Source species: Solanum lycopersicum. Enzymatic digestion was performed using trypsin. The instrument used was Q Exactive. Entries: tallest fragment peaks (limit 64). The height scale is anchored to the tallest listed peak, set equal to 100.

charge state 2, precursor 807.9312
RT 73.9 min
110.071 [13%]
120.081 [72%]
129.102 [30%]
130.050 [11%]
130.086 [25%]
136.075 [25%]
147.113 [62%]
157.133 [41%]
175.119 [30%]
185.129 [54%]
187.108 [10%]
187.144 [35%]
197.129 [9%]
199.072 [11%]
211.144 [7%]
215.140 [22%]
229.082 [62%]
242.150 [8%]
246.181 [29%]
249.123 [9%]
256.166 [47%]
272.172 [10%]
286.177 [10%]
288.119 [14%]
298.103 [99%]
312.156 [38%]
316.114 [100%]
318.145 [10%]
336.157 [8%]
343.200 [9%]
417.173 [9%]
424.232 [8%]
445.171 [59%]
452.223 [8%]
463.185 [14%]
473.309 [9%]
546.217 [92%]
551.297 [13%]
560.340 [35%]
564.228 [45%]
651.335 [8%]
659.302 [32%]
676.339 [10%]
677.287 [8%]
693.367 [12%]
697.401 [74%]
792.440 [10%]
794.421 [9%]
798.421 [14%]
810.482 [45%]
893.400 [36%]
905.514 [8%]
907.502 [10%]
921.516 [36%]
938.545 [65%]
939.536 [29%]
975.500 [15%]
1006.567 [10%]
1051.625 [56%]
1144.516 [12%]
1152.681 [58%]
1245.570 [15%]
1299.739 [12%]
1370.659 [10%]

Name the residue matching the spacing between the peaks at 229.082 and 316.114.
A difference of 87.032 is observed; it matches serine (S), residue mass 87.032.

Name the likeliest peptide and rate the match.
(ac)-GESFTIQIHSNLVK (confidence 99%)

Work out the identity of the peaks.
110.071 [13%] imm(H)
120.081 [72%] imm(F)
129.102 [30%] y1-18
130.050 [11%] none
130.086 [25%] y1-17
136.075 [25%] none
147.113 [62%] y1
157.133 [41%] none
175.119 [30%] none
185.129 [54%] none
187.108 [10%] none
187.144 [35%] internal-TI-28
197.129 [9%] internal-TI-18
199.072 [11%] none
211.144 [7%] none
215.140 [22%] internal-TI
229.082 [62%] b2
242.150 [8%] internal-IQ
246.181 [29%] y2
249.123 [9%] internal-FT
256.166 [47%] none
272.172 [10%] none
286.177 [10%] none
288.119 [14%] a3
298.103 [99%] b3-18
312.156 [38%] none
316.114 [100%] b3
318.145 [10%] internal-SFT-18
336.157 [8%] internal-SFT
343.200 [9%] internal-TIQ
417.173 [9%] none
424.232 [8%] none
445.171 [59%] b4-18
452.223 [8%] internal-IHSN
463.185 [14%] b4
473.309 [9%] y4
546.217 [92%] b5-18
551.297 [13%] none
560.340 [35%] y5
564.228 [45%] b5
651.335 [8%] none
659.302 [32%] b6-18
676.339 [10%] b12-18^2
677.287 [8%] none
693.367 [12%] none
697.401 [74%] y6
792.440 [10%] none
794.421 [9%] none
798.421 [14%] none
810.482 [45%] y7
893.400 [36%] none
905.514 [8%] none
907.502 [10%] none
921.516 [36%] y8-17
938.545 [65%] y8
939.536 [29%] none
975.500 [15%] none
1006.567 [10%] none
1051.625 [56%] y9
1144.516 [12%] none
1152.681 [58%] y10
1245.570 [15%] none
1299.739 [12%] y11
1370.659 [10%] none

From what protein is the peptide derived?
Uncharacterized protein (LOC101267377, A0A3Q7IYJ2), residues 2 to 15.

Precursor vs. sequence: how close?
The m/z calculates to 807.9279, so the error is +4.0 ppm.